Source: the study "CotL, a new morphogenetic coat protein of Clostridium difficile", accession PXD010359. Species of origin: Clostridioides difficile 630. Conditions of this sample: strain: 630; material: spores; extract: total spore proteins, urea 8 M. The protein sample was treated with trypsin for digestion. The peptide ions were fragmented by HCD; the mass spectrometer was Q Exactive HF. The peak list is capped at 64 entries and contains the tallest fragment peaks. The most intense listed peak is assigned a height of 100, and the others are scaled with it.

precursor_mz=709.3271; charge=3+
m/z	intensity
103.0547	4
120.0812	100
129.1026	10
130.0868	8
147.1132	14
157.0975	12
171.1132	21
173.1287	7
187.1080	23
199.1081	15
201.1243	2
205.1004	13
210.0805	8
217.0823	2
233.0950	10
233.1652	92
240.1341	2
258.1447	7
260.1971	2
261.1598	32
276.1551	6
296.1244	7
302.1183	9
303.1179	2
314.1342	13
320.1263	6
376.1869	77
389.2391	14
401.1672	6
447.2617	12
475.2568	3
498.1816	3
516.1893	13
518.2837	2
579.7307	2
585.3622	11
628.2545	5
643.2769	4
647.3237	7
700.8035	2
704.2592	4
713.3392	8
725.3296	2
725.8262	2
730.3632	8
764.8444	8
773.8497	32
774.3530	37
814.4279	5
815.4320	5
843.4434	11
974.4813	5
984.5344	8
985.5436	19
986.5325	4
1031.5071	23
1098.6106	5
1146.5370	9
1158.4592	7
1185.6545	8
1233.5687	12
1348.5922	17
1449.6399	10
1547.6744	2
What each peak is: no assignments
Putative peptide: unassigned
Neutral mass: 2124.959 Da